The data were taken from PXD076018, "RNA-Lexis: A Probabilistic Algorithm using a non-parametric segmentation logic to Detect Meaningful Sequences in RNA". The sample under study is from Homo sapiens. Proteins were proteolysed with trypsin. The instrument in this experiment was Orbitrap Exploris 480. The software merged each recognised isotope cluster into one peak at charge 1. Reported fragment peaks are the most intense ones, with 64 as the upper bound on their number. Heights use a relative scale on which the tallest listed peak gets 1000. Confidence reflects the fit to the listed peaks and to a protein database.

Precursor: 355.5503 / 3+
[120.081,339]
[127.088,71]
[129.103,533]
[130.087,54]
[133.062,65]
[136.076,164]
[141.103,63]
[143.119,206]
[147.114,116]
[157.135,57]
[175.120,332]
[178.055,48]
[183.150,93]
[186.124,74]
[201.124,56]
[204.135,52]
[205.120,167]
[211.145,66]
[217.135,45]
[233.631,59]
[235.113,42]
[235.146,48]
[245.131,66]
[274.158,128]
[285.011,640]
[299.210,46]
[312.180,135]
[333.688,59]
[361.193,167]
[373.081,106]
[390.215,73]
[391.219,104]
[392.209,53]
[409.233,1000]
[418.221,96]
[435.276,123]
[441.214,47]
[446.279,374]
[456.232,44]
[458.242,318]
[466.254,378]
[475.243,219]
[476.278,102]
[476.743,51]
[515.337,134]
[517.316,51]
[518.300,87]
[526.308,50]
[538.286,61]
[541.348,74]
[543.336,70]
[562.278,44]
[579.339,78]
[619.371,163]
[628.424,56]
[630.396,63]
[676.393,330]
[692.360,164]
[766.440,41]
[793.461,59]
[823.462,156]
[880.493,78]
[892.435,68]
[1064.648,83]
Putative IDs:
#1 IK[+57.0215]FPLPHR (prob. 65%)
#2 [+57.0215]-IKFPLPHR (prob. 25%)
Protein: Large ribosomal subunit protein eL20 (RPL18A, Q02543); Precursor neutral mass: 1063.629 Da
Peak identities (best match):
ion	m/z
Imm-F	120.081
b2-H2O++	141.103
y1	175.120
y3++	205.120
b2	299.210
y2	312.180
y3-H2O	391.219
y3-NH3	392.209
y3	409.233
b3	446.279
y7++	476.278
a4	515.337
b4-NH3	526.308
b4	543.336
y5	619.371
y6	766.440
precursor	1064.648